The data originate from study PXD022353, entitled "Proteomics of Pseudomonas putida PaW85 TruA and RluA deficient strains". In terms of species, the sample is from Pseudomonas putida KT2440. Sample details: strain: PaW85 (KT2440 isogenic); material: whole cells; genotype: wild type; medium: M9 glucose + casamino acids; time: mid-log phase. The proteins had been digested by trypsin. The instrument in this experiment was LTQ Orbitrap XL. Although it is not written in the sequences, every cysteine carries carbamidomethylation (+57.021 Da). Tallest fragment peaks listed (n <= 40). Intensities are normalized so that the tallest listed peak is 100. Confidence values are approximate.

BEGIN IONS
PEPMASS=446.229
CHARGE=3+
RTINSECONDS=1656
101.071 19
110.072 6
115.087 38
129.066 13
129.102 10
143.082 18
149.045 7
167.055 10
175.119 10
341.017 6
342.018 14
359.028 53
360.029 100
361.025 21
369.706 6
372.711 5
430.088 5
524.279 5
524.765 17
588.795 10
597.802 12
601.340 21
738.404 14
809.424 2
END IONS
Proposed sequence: AAEQQAHGAQAVR (0.90)
Chemical formula: C54H89N21O19
Cleavages seen: 5 of 12
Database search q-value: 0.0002
Species: Pseudomonas putida
Ion assignments: 101.071 immonium Q, 110.072 immonium H, 115.087 a2, 143.082 b2, 175.119 y1, 369.706 y7^2+, 524.765 y10-NH3^2+, 588.795 y11-H2O^2+, 597.802 y11^2+, 601.340 y6, 738.404 y7, 809.424 y8